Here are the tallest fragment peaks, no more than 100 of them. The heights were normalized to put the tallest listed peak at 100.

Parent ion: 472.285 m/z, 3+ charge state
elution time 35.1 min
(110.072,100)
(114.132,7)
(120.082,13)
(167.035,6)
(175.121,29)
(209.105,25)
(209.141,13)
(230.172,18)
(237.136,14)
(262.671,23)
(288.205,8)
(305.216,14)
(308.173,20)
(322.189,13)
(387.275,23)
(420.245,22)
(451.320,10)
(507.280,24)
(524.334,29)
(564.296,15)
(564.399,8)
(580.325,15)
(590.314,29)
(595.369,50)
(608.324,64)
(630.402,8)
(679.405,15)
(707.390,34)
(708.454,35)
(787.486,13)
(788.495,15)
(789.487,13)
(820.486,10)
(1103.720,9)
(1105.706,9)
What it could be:
1) (+304.21)-DSTVLAHVLR 0.99
Modifications: a TMTpro tag on the N-terminus; Formula: C56[13C]7H108N16[15N]2O18; Monoisotopic mass: 1413.8265 Da; Intensity explained: 79%; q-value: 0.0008; Protein: Cytoplasmic tRNA 2-thiolation protein 1 (Ctu1, Q99J10); Position in protein: 63-72; Neutral mass: 1413.833 Da
Assigned peaks:
  110.072 imm H
  175.121 y(1)
  209.105 AH internal
  209.141 HV-CO internal
  237.136 HV internal
  262.671 y(4)^2
  288.205 y(2)
  305.216 intact tag
  308.173 AHV internal
  322.189 LAH internal
  387.275 y(3)
  420.245 b(1)
  507.280 b(2)
  524.334 y(4)
  580.325 a(3)
  590.314 b(3)-H2O
  595.369 y(5)
  608.324 b(3)
  707.390 b(4)
  708.454 y(6)
  820.486 b(5)

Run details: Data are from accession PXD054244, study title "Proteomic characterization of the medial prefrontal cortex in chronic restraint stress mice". The biological material was derived from Mus musculus. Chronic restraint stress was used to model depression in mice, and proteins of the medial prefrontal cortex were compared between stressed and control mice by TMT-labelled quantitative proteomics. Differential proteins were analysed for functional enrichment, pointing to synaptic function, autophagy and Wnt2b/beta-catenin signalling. Experimental condition: material: medial prefrontal cortex. The protease here was trypsin. Spectra from Orbitrap Fusion Lumos.